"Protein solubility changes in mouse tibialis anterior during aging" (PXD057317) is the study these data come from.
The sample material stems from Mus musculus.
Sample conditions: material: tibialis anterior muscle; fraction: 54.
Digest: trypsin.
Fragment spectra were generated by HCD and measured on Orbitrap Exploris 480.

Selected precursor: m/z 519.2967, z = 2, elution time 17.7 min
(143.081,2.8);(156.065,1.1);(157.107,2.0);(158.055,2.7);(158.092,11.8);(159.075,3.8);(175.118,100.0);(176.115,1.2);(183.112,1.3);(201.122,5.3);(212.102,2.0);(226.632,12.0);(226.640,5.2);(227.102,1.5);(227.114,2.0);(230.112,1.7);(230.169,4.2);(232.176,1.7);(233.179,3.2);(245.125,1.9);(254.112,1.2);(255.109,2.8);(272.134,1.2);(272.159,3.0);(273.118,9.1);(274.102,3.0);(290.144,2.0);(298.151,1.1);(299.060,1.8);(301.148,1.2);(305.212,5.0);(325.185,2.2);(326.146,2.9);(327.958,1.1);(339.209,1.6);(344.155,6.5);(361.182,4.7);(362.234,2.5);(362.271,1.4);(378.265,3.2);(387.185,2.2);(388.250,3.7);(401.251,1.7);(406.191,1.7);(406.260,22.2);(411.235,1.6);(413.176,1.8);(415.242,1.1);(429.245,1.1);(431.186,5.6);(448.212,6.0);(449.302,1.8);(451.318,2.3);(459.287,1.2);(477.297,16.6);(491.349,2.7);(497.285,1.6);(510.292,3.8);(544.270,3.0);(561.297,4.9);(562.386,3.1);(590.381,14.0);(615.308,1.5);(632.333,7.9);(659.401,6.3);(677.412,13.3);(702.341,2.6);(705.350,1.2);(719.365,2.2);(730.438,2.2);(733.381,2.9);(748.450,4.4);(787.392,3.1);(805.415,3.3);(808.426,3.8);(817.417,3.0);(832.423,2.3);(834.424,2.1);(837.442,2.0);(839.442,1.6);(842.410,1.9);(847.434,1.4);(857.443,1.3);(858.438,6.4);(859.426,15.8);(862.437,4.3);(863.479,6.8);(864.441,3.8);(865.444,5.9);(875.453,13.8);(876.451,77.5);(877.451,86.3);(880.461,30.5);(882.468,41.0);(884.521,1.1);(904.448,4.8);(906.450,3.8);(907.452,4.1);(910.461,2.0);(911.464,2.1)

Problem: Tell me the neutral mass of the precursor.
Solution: Taking the proton mass 1.00728 off the m/z and then multiplying by 2 gives 1036.579 Da.

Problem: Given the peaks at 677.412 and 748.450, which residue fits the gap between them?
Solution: Gap of 71.038 observed, consistent with residue mass 71.037 for alanine (A).

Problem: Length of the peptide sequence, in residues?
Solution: Residue count: 7.

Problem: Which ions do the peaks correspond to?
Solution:
m/z 175.118: y1 +R
m/z 290.144: y2 +D
m/z 361.182: y3 +A
m/z 448.212: y4 +S
m/z 561.297: y5 +L
m/z 632.333: y6 +A
m/z 406.260: b1 +(tmtpro)-T
m/z 477.297: b2 +A
m/z 590.381: b3 +L
m/z 677.412: b4 +S
m/z 748.450: b5 +A
m/z 863.479: b6 +D
m/z 157.107: y1-H2O
m/z 158.092: y1-NH3
m/z 272.134: y2-H2O
m/z 273.118: y2-NH3
m/z 344.155: y3-NH3
m/z 431.186: y4-NH3
m/z 544.270: y5-NH3
m/z 615.308: y6-NH3
m/z 459.287: b2-H2O
m/z 659.401: b4-H2O
m/z 730.438: b5-H2O
m/z 378.265: a1
m/z 449.302: a2
m/z 562.386: a3
m/z 510.292: parent-H2O^2
m/z 272.159: int(ALS)
m/z 274.102: int(SAD)
m/z 387.185: int(LSAD)
m/z 305.212: intact tag

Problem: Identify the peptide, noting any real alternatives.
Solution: (tmtpro)-TALSADR
Est. probability: 0.99
Could also be: -

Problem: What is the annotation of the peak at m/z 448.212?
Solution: The peak at m/z 448.212 is y4: the last 4 residues (SADR), charge 1+.

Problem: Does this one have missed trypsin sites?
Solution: No, none.

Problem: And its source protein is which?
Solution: Neuromedin-B receptor (Nmbr, O54799), residues 135 to 141; the same sequence is also encoded elsewhere (other genes: 2).

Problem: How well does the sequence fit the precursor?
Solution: Calculated m/z: 519.2992; error: -4.7 ppm.